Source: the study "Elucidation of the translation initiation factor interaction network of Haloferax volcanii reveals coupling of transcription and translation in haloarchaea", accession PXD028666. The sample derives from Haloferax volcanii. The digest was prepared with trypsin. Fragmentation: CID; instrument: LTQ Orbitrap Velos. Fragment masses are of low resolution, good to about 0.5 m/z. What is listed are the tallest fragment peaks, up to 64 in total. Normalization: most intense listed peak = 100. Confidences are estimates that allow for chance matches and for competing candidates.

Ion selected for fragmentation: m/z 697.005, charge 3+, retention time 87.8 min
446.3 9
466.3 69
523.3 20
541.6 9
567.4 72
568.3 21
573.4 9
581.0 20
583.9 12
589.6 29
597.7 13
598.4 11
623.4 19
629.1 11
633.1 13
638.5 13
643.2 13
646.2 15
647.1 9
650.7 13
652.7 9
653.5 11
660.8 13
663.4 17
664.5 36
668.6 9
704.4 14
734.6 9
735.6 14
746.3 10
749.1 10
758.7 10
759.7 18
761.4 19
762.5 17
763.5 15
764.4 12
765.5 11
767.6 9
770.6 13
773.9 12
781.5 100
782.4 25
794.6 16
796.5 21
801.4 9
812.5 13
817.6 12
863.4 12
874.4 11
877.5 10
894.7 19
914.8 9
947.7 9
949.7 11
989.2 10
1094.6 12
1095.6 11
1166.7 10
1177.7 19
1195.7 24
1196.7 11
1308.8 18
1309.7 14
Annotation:
y4 466.3
y5 +T 567.4
y7 +VD 781.5
y8 +I 894.7
y11^2 +YFT 653.5
y14^2 +EKY 863.4
b7 947.7
b8 +F 1094.6
b9 +T 1195.7
b9^2 598.4
b10 +I 1308.8
b11^2 +V 704.4
b13^2 +DT 812.5
y6-H2O 664.5
y5 13C 568.3
y7 13C 782.4
b9 13C 1196.7
b10 13C 1309.7
Possible identities:
1. FDTEKYYFTIVDTPGHR: 0.99
Formula: C97H137N23O29 | Calculated mass: 2087.9953 Da | Backbone bonds with an ion: 9 of 16 | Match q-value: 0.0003 | Protein match: Elongation factor 1-alpha (tef1a2, D4GWR0) | Species: Haloferax volcanii | Precursor neutral mass: 2087.993 Da